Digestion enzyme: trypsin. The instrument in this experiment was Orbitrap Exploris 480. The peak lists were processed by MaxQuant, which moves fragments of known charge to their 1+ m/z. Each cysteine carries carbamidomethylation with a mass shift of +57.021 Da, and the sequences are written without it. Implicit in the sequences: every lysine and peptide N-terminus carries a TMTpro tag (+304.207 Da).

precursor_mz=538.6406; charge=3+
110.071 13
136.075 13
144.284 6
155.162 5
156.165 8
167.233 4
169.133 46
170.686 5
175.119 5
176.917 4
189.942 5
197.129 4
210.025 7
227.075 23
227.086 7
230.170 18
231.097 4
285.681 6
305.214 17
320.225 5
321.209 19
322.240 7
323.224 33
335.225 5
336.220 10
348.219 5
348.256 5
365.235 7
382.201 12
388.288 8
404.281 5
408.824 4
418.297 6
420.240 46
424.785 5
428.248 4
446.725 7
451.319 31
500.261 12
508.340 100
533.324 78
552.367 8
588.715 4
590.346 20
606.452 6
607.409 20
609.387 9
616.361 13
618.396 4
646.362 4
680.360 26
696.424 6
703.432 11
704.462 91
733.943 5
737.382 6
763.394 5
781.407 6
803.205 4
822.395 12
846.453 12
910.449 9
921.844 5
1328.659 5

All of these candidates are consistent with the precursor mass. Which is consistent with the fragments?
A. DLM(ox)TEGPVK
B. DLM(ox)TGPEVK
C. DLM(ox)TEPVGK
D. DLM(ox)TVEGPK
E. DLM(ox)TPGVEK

C fits best.

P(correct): 99%
Interpreted peaks: 169.133 [int PV-CO], 197.129 [int PV], 231.097 [int TE], 305.214 [cleaved tag], 420.240 [b1], 451.319 [y1], 508.340 [y2], 533.324 [b2], 607.409 [y3], 616.361 [b3-CH4SO], 680.360 [b3], 704.462 [y4], 763.394 [b4-H2O], 781.407 [b4], 846.453 [b5-CH4SO], 910.449 [b5]